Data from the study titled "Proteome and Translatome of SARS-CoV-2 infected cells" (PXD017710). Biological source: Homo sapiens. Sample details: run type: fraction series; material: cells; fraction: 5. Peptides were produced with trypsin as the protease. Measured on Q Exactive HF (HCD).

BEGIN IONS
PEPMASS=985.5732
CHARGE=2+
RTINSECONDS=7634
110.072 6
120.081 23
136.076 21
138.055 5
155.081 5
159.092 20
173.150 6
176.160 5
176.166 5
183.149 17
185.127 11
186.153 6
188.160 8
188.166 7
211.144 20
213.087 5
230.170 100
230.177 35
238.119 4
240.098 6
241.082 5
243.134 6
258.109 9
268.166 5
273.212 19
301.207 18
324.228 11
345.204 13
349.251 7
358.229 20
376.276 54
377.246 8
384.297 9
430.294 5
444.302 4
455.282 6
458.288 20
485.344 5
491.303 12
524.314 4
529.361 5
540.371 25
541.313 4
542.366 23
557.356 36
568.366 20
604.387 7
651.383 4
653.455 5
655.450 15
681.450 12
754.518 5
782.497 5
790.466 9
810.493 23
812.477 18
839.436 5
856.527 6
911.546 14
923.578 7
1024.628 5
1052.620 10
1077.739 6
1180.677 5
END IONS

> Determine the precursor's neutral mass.
It is 1969.132 Da, since (m/z − 1.00728) × 2 gives that value.

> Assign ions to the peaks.
376.276 -> y1 +K(tmt) | 491.303 -> y2 +D | 604.387 -> y3 +I | 790.466 -> y4 +W | 301.207 -> b1 +(tmt)-A | 358.229 -> b2 +G | 455.282 -> b3 +P | 568.366 -> b4 +I | 681.450 -> b5 +L | 810.493 -> b6 +E | 923.578 -> b7 +L | 1052.620 -> b8 +E | 1180.677 -> b9 +Q | 273.212 -> a1 | 540.371 -> a4 | 653.455 -> a5 | 782.497 -> a6 | 1024.628 -> a8 | 268.166 -> int GPI | 324.228 -> int PIL | 159.092 -> imm W | 230.170 -> tag ion

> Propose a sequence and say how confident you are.
(tmt)-AGPILELEQWIDK(tmt)
P(correct): 99%
Competing matches: nothing close

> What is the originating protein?
Corrinoid adenosyltransferase MMAB (MMAB, Q96EY8), residues 147 to 159.

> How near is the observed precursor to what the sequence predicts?
Calc. m/z 985.5718, error +1.4 ppm.